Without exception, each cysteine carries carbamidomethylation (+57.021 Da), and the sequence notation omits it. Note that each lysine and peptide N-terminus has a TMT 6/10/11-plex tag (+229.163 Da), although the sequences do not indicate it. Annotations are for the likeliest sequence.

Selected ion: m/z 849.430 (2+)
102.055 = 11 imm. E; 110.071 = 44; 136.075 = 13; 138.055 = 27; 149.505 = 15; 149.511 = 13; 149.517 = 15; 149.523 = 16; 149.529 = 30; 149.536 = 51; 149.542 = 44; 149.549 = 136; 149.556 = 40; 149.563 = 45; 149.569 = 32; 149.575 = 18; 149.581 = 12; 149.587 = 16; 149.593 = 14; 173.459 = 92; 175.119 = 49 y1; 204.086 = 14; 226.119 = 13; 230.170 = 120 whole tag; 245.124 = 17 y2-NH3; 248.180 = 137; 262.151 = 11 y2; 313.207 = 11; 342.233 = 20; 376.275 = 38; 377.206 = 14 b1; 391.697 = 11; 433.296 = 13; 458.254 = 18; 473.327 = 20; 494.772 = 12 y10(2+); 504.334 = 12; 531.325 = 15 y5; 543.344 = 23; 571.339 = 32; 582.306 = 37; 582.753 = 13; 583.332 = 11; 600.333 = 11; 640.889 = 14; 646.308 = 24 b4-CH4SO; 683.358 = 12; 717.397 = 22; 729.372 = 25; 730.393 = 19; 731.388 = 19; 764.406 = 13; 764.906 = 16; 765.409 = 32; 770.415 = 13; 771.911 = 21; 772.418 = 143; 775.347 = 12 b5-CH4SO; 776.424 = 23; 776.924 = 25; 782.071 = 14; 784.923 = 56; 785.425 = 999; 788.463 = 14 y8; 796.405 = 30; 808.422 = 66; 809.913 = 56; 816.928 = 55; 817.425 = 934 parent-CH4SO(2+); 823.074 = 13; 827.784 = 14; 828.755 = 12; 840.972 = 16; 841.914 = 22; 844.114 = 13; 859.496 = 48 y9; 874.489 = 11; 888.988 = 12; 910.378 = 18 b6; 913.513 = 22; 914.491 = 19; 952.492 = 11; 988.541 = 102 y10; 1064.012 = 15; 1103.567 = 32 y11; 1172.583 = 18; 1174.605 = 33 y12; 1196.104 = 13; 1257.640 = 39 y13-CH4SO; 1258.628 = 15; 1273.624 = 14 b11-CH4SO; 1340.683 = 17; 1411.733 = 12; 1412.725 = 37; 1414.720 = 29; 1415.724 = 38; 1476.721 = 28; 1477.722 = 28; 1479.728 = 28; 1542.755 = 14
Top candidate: M[Oxidation]M[Oxidation]ADEALGSGLVSR, probability 90%
Theoretical neutral mass: 1696.8327 Da | Share of listed intensity explained: 32% | Bond coverage: 9 of 13 | Protein's organism: Homo sapiens | Residues the ladder does not order: L7-S9, G10-V12

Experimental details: The specimen is from Homo sapiens. The sample: material: sperm from semen; clinical group: normal. Enzymatic digestion was performed using trypsin. Spectra were acquired by HCD fragmentation; the instrument was Orbitrap Fusion.